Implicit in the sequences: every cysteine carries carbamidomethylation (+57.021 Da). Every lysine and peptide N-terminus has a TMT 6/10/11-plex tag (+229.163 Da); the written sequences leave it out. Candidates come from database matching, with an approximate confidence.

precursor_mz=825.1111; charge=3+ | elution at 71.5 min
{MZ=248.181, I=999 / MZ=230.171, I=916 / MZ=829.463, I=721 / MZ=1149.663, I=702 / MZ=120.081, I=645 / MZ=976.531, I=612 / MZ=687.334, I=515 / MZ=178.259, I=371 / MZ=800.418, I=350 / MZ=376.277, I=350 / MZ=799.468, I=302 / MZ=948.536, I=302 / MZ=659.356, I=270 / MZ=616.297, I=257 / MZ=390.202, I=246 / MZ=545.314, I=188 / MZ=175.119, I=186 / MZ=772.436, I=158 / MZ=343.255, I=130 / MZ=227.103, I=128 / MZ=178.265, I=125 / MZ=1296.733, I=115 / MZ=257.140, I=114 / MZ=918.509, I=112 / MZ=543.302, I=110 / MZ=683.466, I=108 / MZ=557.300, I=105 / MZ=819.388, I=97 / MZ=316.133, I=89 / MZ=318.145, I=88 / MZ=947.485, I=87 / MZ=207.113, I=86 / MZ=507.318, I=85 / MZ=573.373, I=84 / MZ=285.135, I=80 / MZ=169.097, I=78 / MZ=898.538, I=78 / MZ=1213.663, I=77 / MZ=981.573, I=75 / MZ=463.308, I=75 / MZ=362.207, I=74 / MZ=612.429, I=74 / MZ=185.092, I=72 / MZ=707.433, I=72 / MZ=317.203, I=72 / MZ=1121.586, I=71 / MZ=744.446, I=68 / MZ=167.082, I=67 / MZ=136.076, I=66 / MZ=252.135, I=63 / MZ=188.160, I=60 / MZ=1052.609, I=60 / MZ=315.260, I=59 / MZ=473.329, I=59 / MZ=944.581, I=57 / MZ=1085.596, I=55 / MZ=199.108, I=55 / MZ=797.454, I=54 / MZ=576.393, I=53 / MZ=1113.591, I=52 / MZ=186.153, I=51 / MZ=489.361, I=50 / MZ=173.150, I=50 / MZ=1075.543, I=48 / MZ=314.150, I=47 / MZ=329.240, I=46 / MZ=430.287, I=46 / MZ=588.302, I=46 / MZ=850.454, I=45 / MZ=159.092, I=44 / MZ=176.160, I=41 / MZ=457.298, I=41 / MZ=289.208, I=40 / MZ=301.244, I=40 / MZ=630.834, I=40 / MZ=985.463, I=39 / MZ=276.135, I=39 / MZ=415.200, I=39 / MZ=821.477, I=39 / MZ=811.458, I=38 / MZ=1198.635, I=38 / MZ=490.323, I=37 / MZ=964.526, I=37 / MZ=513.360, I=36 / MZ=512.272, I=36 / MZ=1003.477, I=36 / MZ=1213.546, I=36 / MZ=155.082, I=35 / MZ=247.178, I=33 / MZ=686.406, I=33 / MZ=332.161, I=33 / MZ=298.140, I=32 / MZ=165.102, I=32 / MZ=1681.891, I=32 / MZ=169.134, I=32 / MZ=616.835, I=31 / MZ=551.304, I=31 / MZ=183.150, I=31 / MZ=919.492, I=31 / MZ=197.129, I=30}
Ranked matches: {"SLDNLGFHFPAM[Oxidation]VPEITAIR": "99%"}
Modified residues: oxidation on M12
Formula: C110[13C]4H178N27[15N]O31S
Monoisotopic mass: 2472.3038 Da
Precursor error: +3.1 ppm
Matched intensity: 47%
Cleavages seen: 13 of 19
Assigned peaks:
- y1, 175.119
- y5, 573.373
- y7, 799.468
- y8, 898.538
- y11, 1213.663
- b1, 317.203
- b2, 430.287
- b3, 545.314
- b4, 659.356
- b5, 772.436
- b6, 829.463
- b7, 976.531
- b8, 1113.591
- b8 2+, 557.300
- b9 2+, 630.834
- y9-CH4SO, 981.573
- y10-CH4SO, 1052.609
- y11-CH4SO, 1149.663
- y12-CH4SO, 1296.733
- b6-H2O, 811.458
- a1, 289.208
- a5, 744.446
- a7, 948.536
- a8, 1085.596
- PAM[Oxidation] internal, 316.133
- PAM[Oxidation]V internal, 415.200
- PEITA internal, 512.272
- imm(F), 120.081
- whole tag, 230.171

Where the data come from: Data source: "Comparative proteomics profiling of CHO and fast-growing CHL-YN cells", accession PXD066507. The sample comes from Cricetulus griseus. RIPA lysis, DTT/iodoacetamide, SP3 cleanup, on-bead trypsin digestion, TMT10plex labelling, pooling, basic reversed-phase fractionation into 24 fractions; nanoLC C18 90 min gradient, Orbitrap Fusion Lumos, data-dependent top-15 HCD MS2. Recorded for this sample: tmt channels: CHO-K1-IgG cells, CHL-YN-IgG cells, lung tissue (triplicates); fraction: 24. The digesting enzyme was trypsin. These are HCD spectra acquired on Orbitrap Fusion Lumos.